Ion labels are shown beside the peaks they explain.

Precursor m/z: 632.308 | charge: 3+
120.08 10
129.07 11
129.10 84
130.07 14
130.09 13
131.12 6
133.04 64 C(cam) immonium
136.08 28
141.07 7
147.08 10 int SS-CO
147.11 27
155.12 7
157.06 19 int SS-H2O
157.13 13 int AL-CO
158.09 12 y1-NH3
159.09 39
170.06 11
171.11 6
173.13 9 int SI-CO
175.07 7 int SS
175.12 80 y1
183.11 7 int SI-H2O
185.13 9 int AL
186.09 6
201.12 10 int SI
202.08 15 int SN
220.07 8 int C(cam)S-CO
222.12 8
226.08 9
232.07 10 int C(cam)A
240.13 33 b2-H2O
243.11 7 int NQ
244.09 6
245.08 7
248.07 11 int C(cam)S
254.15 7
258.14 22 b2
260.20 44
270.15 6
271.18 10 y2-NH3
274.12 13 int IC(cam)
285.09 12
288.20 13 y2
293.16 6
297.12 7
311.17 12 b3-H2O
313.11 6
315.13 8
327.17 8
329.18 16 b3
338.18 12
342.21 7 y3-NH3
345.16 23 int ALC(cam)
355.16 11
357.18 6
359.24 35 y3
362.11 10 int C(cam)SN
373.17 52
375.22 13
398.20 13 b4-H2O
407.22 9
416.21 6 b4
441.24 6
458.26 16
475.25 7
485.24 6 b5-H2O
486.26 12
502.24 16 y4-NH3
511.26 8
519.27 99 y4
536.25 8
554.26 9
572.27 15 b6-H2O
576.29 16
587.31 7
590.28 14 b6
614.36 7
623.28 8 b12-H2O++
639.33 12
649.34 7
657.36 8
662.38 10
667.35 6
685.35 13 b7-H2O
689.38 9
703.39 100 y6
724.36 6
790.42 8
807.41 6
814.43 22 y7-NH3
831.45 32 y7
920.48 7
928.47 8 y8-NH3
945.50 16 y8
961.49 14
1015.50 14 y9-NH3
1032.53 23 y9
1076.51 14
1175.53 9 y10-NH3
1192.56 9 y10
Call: EKASSSIC(cam)SNQALC(cam)ALR
Conf.: secure
Calculated mass: 1893.9037 Da
Matched intensity: 56%
Cleavages seen: 13 of 16
Protein match: Glycine cleavage system P protein, subunit 1 (gcvP1, Q73M84)
Position in protein: 315-331
Residues the ladder does not order: E1-K2, A12-L13

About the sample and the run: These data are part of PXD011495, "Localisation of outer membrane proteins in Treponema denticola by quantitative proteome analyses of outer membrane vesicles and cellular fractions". Species of origin: Treponema denticola ATCC 35405. Label-free proteomics of Treponema denticola outer membrane vesicles and cellular fractions to localise outer membrane proteins and lipoproteins. Whole cell samples are compared with other fractions across replicates. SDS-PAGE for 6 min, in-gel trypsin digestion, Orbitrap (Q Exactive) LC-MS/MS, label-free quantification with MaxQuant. Sample details: strain: ATCC 35405. Proteolytic enzyme: trypsin. The mass spectrometer used was Q Exactive, with HCD as the fragmentation method.